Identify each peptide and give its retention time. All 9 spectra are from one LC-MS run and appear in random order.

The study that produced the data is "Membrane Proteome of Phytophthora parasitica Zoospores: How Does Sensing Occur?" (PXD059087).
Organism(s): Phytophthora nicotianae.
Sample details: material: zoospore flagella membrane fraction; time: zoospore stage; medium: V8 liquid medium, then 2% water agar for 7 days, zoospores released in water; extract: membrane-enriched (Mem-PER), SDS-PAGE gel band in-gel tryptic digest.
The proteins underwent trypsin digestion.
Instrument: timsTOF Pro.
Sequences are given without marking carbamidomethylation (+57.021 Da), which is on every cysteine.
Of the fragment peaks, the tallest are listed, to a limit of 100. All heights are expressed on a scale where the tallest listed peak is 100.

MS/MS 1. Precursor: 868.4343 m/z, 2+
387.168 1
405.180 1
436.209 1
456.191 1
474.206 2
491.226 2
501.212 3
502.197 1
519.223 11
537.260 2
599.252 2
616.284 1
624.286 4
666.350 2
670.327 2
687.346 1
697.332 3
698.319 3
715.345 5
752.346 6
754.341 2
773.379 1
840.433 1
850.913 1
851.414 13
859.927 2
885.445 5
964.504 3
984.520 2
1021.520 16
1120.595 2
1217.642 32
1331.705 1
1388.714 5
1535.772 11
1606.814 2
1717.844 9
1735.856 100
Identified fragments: 436.209: y(4) | 537.260: y(5) +T | 624.286: y(6) +S | 752.346: y(7) +Q | 851.414: y(8) +V | 964.504: y(9) +I | 1021.520: y(10) +G | 1120.595: y(11) +V | 1217.642: y(12) +P | 1331.705: y(13) +N | 666.350: y(13)++ | 1388.714: y(14) +G | 1535.772: y(15) +F | 1606.814: y(16) +A | 405.180: b(4) | 519.223: b(5) +N | 616.284: b(6) +P | 715.345: b(7) +V | 885.445: b(9) +GI | 984.520: b(10) +V | 387.168: b(4)-H2O | 501.212: b(5)-H2O | 502.197: b(5)-NH3 | 599.252: b(6)-NH3 | 697.332: b(7)-H2O | 698.319: b(7)-NH3 | 491.226: a(5) | 687.346: a(7) | 859.927: precursor-NH3++ | 1735.856: precursor
Candidate sequences:
#1 EAFGNPVGIVQSTSSDK 99%
Retention time: 27.9 min

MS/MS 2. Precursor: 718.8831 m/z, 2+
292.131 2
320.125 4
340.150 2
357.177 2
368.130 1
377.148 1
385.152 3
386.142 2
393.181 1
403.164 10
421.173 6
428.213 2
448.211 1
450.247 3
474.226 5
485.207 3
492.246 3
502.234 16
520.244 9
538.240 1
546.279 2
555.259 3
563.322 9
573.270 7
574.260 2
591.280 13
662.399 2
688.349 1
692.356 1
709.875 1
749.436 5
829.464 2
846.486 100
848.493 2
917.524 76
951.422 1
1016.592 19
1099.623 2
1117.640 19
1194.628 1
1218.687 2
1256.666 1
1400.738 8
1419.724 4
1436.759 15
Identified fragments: 450.247: y(3) +FQR | 662.399: y(5) +VL | 749.436: y(6) +S | 846.486: y(7) +P | 917.524: y(8) +A | 1016.592: y(9) +V | 1117.640: y(10) +T | 1218.687: y(11) +T | 320.125: b(2) +W(diox)T | 421.173: b(3) +T | 520.244: b(4) +V | 591.280: b(5) +A | 829.464: y(7)-NH3 | 1099.623: y(10)-H2O | 403.164: b(3)-H2O | 502.234: b(4)-H2O | 573.270: b(5)-H2O | 292.131: a(2) | 393.181: a(3) | 492.246: a(4) | 709.875: precursor-H2O++ | 1436.759: precursor
Candidate sequences:
#1 W(diox)TTVAPSVLFQR 90%
Retention time: 32.1 min

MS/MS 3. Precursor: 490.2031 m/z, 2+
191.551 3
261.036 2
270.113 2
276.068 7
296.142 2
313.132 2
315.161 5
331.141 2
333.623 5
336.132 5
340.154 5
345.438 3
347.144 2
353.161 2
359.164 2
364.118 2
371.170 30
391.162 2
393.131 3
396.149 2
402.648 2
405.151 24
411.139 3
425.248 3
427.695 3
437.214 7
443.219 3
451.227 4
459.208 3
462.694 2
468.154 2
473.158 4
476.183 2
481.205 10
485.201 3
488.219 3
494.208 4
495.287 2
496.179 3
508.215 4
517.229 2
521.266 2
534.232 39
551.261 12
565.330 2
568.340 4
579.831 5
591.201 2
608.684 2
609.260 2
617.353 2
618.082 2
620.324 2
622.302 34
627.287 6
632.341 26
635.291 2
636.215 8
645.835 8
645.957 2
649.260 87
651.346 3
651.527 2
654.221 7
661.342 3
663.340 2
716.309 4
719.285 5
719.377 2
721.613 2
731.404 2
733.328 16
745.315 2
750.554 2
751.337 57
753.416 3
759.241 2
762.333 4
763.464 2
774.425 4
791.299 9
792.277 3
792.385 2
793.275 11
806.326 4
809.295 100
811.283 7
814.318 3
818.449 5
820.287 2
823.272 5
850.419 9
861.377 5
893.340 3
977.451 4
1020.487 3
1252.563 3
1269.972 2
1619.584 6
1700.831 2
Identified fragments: 371.170: y(4) | 534.232: y(5) +Y | 649.260: y(6) +D | 809.295: y(7) +C | 405.151: y(7)++ | 331.141: b(3) +GLC | 296.142: y(3)-H2O | 353.161: y(4)-H2O | 396.149: y(7)-H2O++ | 313.132: b(3)-H2O | 806.326: b(8)-H2O | 481.205: precursor-H2O++
Candidate sequences:
#1 GLCDYGTGH 98%
Retention time: 11.3 min

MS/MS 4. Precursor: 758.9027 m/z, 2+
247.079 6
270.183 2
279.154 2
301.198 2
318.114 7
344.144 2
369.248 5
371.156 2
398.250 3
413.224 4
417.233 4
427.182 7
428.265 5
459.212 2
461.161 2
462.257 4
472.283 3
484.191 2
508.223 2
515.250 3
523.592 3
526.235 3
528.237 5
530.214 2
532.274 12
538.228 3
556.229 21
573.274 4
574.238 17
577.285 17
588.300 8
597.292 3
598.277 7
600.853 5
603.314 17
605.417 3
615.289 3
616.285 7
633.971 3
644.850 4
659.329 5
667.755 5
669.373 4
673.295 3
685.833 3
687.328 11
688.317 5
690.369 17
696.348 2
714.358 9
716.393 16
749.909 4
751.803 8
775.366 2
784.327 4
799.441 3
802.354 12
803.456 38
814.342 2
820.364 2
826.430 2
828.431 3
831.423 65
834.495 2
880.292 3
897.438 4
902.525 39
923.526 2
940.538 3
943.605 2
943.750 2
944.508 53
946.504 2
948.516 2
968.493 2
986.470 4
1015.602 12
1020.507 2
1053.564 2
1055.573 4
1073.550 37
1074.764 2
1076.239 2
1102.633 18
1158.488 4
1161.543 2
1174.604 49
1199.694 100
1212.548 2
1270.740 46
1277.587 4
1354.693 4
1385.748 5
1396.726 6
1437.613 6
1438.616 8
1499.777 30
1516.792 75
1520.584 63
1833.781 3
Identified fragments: 462.257: y(4) | 577.285: y(5) +D | 690.369: y(6) +L | 803.456: y(7) +I | 902.525: y(8) +V | 1015.602: y(9) +I | 1102.633: y(10) +S | 1199.694: y(11) +P | 1270.740: y(12) +A | 1385.748: y(13) +D | 247.079: b(2) +MD | 318.114: b(3) +A | 615.289: b(6) +PSI | 714.358: b(7) +V | 940.538: b(9) +IL | 484.191: b(5)-H2O | 696.348: b(7)-H2O | 749.909: precursor-H2O++ | 1516.792: precursor | 371.156: DAPS internal
Candidate sequences:
#1 MDAPSIVILDSVEK 99%
Retention time: 34.9 min

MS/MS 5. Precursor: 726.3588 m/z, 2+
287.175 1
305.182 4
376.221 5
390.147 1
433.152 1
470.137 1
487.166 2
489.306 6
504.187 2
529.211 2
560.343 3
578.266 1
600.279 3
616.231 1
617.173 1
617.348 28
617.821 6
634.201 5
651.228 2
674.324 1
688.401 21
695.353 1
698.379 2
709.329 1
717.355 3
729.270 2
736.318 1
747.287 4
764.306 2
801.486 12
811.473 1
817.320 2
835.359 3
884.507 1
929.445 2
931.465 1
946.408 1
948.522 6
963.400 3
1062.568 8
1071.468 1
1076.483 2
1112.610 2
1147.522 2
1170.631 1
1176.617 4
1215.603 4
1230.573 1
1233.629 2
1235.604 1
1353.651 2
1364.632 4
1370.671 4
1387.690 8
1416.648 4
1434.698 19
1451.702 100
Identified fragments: 305.182: y(3) +TGK | 376.221: y(4) +A | 489.306: y(5) +L | 560.343: y(6) +A | 688.401: y(8) +AG | 801.486: y(9) +L | 948.522: y(10) +M(ox) | 1062.568: y(11) +N | 1176.617: y(12) +N | 1233.629: y(13) +G | 390.147: b(4) | 504.187: b(5) +N | 651.228: b(6) +M(ox) | 764.306: b(7) +L | 835.359: b(8) +A | 963.400: b(10) +GA | 1076.483: b(11) +L | 1147.522: b(12) +A | 287.175: y(3)-H2O | 1112.610: y(12)-CH4SO | 1215.603: y(13)-H2O | 674.324: y(14)-NH3++ | 487.166: b(5)-NH3 | 634.201: b(6)-NH3 | 747.287: b(7)-NH3 | 817.320: b(8)-H2O | 1230.573: b(13)-H2O | 736.318: a(7) | 717.355: precursor-H2O++ | 1451.702: precursor | 433.152: GNNM(ox) internal
Candidate sequences:
#1 SMGNNM(ox)LAGALATGK 99%
Retention time: 20.1 min

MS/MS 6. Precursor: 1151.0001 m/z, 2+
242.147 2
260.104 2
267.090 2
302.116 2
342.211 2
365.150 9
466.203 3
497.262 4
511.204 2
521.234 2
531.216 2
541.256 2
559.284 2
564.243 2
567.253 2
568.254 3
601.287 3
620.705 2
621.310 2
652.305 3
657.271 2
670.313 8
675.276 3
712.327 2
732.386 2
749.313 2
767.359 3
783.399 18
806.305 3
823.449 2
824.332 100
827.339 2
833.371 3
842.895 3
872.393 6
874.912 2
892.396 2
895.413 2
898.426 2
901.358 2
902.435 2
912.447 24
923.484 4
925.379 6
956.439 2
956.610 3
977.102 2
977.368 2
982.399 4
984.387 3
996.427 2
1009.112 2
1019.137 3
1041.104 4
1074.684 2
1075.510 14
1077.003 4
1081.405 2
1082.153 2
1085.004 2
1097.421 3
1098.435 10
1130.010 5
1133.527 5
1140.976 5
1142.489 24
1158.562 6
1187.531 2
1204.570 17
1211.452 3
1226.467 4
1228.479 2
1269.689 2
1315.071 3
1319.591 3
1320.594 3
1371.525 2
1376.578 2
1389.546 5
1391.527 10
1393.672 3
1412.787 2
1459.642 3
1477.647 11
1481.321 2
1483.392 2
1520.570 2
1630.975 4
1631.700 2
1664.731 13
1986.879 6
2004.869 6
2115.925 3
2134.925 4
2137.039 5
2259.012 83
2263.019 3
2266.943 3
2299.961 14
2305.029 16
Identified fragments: 365.150: y(3) +SQM | 466.203: y(4) +T | 567.253: y(5) +T | 824.332: y(7) +PC | 925.379: y(8) +T | 982.399: y(9) +G | 1097.421: y(10) +D | 1226.467: y(11) +E | 1389.546: y(12) +Y | 242.147: b(2) +QL | 670.313: b(6) | 783.399: b(7) +I | 912.447: b(8) +E | 1075.510: b(9) +Y | 1204.570: b(10) +E | 1319.591: b(11) +D | 1376.578: b(12) +G | 1477.647: b(13) +T | 806.305: y(7)-H2O | 1371.525: y(12)-H2O | 652.305: b(6)-H2O | 895.413: b(8)-NH3 | 1187.531: b(10)-NH3 | 1459.642: b(13)-H2O | 2134.925: b(19)-NH3 | 342.211: a(3) | 1142.489: precursor-NH3++ | 675.276: PCTTSQ internal | 1320.594: b(11) isotope
Candidate sequences:
#1 QLQDGQIEYEDGTPCTTSQM 98%
Retention time: 27.7 min

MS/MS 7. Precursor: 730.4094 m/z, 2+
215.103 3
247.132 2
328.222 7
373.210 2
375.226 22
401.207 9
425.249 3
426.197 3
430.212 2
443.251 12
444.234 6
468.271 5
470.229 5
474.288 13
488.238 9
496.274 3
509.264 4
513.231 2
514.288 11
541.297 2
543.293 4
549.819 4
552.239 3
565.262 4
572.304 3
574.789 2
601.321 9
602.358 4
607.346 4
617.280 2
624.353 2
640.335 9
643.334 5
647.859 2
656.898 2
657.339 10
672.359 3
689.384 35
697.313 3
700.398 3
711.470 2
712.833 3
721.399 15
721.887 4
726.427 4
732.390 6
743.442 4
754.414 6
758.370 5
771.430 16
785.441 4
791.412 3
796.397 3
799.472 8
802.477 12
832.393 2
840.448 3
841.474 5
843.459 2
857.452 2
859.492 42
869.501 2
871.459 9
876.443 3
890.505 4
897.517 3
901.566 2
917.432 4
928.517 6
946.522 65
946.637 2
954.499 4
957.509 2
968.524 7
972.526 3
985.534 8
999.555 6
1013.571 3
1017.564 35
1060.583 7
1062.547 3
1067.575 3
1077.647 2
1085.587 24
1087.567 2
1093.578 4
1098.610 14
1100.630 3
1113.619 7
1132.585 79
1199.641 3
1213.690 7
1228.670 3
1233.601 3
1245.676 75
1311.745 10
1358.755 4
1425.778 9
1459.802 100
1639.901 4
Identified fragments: 247.132: y(2) +VE | 375.226: y(3) +K | 474.288: y(4) +V | 602.358: y(5) +Q | 689.384: y(6) +S | 802.477: y(7) +I | 859.492: y(8) +G | 946.522: y(9) +S | 1017.564: y(10) +A | 1132.585: y(11) +D | 1245.676: y(12) +I | 1358.755: y(13) +L | 328.222: b(3) +TLI | 443.251: b(4) +D | 514.288: b(5) +A | 601.321: b(6) +S | 771.430: b(8) +GI | 1085.587: b(11) +SQV | 1213.690: b(12) +K | 607.346: b(12)++ | 672.359: y(6)-NH3 | 785.441: y(7)-NH3 | 841.474: y(8)-H2O | 928.517: y(9)-H2O | 999.555: y(10)-H2O | 496.274: b(5)-H2O | 640.335: b(7)-H2O | 840.448: b(9)-H2O | 1067.575: b(11)-H2O | 721.399: precursor-H2O++ | 721.887: precursor-NH3++ | 1459.802: precursor
Candidate sequences:
#1 TLIDASGISQVKVE 99%
Retention time: 30.1 min

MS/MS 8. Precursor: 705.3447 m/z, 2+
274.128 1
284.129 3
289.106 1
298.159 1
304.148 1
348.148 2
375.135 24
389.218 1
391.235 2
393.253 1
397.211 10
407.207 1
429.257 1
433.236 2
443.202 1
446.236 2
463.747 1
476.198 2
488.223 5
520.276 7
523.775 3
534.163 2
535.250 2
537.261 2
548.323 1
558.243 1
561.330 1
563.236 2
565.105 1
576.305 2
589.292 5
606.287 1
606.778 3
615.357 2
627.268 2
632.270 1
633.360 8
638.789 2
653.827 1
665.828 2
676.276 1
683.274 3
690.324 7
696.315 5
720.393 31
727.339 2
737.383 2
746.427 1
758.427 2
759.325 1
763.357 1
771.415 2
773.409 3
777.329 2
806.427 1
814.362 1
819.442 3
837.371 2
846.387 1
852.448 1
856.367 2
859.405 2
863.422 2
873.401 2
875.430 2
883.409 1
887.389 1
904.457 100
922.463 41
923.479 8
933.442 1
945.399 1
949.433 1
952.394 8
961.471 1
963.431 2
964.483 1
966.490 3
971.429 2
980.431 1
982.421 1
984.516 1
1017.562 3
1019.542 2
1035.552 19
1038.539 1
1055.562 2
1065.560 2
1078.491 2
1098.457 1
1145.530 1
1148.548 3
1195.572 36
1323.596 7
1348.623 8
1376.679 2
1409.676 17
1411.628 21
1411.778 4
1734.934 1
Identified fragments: 520.276: y(6) | 633.360: y(7) +L | 720.393: y(8) +S | 922.463: y(9) +W(ox) | 1035.552: y(10) +L | 1195.572: y(11) +C | 375.135: b(3) +DVC | 488.223: b(4) +L | 777.329: b(6) +W(ox)S | 1078.491: b(9) +LST | 904.457: y(9)-H2O | 589.292: y(11)-H2O++ | 759.325: b(6)-H2O | 1409.676: precursor | 476.198: CLW(ox) internal
Candidate sequences:
#1 DVCLW(ox)SLSTGGAK 90%
Retention time: 27.1 min

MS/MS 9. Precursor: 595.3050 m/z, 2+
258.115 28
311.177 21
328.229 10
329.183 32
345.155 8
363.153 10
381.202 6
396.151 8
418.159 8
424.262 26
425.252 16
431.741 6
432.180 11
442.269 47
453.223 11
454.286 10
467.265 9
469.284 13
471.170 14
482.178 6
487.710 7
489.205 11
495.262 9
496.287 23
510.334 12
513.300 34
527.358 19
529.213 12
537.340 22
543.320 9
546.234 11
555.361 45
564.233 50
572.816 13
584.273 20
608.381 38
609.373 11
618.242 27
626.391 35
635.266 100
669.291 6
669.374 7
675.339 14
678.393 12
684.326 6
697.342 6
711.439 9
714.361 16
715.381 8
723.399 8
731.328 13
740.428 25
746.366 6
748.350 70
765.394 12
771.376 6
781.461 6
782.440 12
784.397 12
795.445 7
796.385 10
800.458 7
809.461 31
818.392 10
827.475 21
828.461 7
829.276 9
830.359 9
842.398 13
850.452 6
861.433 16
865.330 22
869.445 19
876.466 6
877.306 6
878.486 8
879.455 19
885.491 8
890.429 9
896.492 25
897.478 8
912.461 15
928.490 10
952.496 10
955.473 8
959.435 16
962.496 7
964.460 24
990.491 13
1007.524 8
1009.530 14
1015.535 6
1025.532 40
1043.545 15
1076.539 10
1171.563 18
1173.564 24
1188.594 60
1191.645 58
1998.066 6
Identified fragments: 363.153: y(3) +SQ(deam)Q | 564.233: y(5) +NS | 635.266: y(6) +A | 748.350: y(7) +L | 861.433: y(8) +L | 962.496: y(9) +T | 1076.539: y(10) +N | 329.183: b(3) +INT | 442.269: b(4) +L | 555.361: b(5) +L | 626.391: b(6) +A | 740.428: b(7) +N | 827.475: b(8) +S | 1043.545: b(10) +SQ(deam) | 432.180: y(4)-H2O | 618.242: y(6)-NH3 | 731.328: y(7)-NH3 | 311.177: b(3)-H2O | 424.262: b(4)-H2O | 537.340: b(5)-H2O | 608.381: b(6)-H2O | 609.373: b(6)-NH3 | 723.399: b(7)-NH3 | 809.461: b(8)-H2O | 896.492: b(9)-H2O | 897.478: b(9)-NH3 | 1025.532: b(10)-H2O | 527.358: a(5) | 418.159: NSSQ(deam) internal
Candidate sequences:
#1 INTLLANSSQ(deam)Q 98%
Retention time: 23.1 min